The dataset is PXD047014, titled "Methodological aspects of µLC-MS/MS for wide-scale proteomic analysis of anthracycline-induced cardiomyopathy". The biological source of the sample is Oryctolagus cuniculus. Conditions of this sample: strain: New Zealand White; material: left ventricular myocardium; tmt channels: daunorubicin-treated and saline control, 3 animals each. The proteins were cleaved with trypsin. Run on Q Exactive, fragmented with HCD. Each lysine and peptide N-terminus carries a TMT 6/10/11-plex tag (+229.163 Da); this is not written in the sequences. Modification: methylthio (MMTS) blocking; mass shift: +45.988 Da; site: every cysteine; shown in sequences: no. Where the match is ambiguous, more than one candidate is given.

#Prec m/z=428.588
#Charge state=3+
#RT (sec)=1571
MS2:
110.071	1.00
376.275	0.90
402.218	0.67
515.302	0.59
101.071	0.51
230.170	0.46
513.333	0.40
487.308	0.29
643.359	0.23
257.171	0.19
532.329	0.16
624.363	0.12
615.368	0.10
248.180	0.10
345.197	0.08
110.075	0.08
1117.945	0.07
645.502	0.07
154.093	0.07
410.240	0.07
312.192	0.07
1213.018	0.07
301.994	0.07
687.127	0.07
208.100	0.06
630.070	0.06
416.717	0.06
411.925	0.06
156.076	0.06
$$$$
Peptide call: DGLQQHK [confident]
Chemical formula: C50[13C]8H96N14[15N]2O16
Theoretical neutral mass: 1282.7399 Da
Bonds covered: 6 of 6
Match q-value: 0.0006
From protein: Complement C5 (C5, G1SPF9)
Position in protein: 1231-1237
Observed mass: 1282.742 Da
Stretches of unproven order: none
Ions assigned:
immonium Q 101.071
immonium H 110.071
whole tag 230.170
y2++ 257.171
b1 345.197
y1 376.275
b2 402.218
a3 487.308
y2 513.333
b3 515.302
a4 615.368
y3-NH3 624.363
b4 643.359